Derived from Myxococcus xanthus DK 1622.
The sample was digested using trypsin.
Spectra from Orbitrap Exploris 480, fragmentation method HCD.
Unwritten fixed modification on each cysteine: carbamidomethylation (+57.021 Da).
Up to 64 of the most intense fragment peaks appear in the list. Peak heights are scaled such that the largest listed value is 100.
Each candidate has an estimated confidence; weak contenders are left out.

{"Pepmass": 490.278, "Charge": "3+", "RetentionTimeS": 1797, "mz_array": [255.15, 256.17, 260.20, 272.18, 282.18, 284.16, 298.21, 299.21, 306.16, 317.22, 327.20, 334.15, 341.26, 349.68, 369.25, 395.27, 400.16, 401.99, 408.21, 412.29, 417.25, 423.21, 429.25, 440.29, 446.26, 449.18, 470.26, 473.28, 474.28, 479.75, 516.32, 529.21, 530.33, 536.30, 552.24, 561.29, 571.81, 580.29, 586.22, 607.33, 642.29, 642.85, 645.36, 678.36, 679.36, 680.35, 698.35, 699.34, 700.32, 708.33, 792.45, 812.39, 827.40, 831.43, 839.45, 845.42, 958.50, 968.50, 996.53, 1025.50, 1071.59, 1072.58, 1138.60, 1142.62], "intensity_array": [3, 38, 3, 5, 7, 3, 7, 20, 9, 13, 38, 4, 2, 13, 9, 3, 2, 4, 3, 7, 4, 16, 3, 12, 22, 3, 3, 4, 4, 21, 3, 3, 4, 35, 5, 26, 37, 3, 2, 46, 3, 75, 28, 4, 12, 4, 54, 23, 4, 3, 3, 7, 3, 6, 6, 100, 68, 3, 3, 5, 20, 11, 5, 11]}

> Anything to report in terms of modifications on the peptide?
No reportable modification.

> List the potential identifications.
1) ALAAALLFHDEGLK	0.99

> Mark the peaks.
256.17 [b3], 260.20 [y2], 298.21 [internal-ALL], 299.21 [y3-H2O], 317.22 [y3], 327.20 [b4], 349.68 [y6++], 369.25 [internal-AALL], 400.16 [internal-FHD], 423.21 [y7++], 446.26 [y4], 479.75 [y8++], 536.30 [y9++], 561.29 [y5], 571.81 [y10++], 607.33 [y11++], 642.85 [y12++], 698.35 [y6], 827.40 [y7-H2O], 845.42 [y7], 958.50 [y8], 1071.59 [y9], 1142.62 [y10]
Likely co-fragmented peptide: FWDIIER, 2+, precursor 489.76. Ions: 334.15 [b2], 417.25 [y3], 449.18 [b3], 530.33 [y4], 645.36 [y5], 831.43 [y6]